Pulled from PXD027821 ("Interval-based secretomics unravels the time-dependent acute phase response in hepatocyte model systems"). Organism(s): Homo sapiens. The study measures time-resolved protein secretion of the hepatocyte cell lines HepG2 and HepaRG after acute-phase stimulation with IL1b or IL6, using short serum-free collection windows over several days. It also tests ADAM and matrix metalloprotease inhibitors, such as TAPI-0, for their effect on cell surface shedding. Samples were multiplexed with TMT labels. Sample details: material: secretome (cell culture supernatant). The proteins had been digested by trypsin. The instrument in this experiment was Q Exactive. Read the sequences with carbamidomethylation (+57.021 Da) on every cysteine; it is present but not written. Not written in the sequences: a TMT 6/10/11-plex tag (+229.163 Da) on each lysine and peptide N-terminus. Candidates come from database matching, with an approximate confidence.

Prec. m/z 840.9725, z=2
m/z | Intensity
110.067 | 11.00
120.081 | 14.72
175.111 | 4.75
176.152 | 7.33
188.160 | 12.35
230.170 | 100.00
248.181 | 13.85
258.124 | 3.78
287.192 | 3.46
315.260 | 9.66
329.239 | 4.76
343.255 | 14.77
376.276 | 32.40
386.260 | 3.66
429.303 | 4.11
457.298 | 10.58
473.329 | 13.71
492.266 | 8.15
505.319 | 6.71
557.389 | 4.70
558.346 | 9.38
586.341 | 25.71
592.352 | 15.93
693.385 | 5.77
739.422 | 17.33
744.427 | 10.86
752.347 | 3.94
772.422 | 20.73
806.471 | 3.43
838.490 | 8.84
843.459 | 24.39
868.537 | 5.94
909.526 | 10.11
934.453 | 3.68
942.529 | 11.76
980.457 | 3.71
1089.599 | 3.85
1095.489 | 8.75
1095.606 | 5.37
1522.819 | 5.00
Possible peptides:
* LNEWAVFSEK | confident
Precursor error: +0.9 ppm
Bonds covered: 9 of 9
Protein match: Nesprin-1 (SYNE1, Q8NF91)
Position in protein: 7779-7788
Precursor neutral mass: 1679.930 Da
Peak labels: 120.081 -> immonium F | 230.170 -> tag ion | 258.124 -> internal WA | 315.260 -> a1 | 343.255 -> b1 | 376.276 -> y1 | 429.303 -> a2 | 457.298 -> b2 | 505.319 -> y2 | 558.346 -> a3 | 586.341 -> b3 | 592.352 -> y3 | 739.422 -> y4 | 744.427 -> a4 | 772.422 -> b4 | 838.490 -> y5 | 843.459 -> b5 | 909.526 -> y6 | 942.529 -> b6 | 1089.599 -> b7 | 1095.606 -> y7